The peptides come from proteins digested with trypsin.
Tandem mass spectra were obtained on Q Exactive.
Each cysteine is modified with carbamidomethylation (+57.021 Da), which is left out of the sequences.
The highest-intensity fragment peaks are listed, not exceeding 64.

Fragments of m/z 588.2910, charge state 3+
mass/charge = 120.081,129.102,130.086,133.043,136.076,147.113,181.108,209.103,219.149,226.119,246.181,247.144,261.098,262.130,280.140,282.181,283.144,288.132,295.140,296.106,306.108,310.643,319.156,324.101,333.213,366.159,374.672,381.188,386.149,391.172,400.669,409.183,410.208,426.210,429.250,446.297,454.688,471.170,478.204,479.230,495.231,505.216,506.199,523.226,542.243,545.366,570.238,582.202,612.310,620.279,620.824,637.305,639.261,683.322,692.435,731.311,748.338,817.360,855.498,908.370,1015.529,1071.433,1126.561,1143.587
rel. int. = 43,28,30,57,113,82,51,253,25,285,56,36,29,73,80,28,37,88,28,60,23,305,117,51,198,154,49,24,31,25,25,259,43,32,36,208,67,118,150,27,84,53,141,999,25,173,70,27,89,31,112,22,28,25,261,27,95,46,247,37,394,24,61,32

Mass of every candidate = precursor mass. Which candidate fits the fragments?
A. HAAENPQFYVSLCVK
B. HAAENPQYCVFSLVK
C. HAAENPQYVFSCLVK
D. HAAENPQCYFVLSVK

Candidate D.

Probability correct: 0.99
Labelled peaks: immonium F 120.08 | y1-H2O 129.10 | y1-NH3 130.09 | immonium C(cam) 133.04 | immonium Y 136.08 | y1 147.11 | a2 181.11 | b2 209.10 | int(FV-CO) 219.15 | int(PQ) 226.12 | y2 246.18 | int(FV) 247.14 | b3-H2O 262.13 | b3 280.14 | int(CY-CO) 296.11 | b6^2+ 310.64 | int(CY) 324.10 | y3 333.21 | b7-NH3^2+ 366.16 | b7^2+ 374.67 | a4 381.19 | int(PQC) 386.15 | b4-H2O 391.17 | b4 409.18 | int(YFV) 410.21 | y4 446.30 | b8^2+ 454.69 | int(CYF) 471.17 | a5 495.23 | b5-H2O 505.22 | b5-NH3 506.20 | b5 523.23 | y5 545.37 | int(CYFV) 570.24 | y10-NH3^2+ 612.31 | b6 620.28 | y10^2+ 620.82 | y6 692.44 | b7-NH3 731.31 | b7 748.34 | y7 855.50 | b8 908.37 | y8 1015.53 | b9 1071.43 | y9-NH3 1126.56 | y9 1143.59